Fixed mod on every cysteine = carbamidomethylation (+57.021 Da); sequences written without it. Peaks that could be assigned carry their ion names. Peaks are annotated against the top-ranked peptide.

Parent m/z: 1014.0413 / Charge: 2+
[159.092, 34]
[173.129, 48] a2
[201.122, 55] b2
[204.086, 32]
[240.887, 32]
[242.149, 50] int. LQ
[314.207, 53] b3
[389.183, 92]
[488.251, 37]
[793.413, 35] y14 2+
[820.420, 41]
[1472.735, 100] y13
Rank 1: SLLQLPENHTAFSTLIDK
Confidence: 0.60

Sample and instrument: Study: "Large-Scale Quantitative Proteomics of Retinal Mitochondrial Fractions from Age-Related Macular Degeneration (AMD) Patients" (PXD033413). The sample comes from Homo sapiens. Conditions of this sample: material: retinal pigment epithelium, organelle-enriched fraction; clinical group: early AMD (Minnesota Grading System stage 2). Digestion enzyme: trypsin. Which instrument? Orbitrap Fusion Lumos.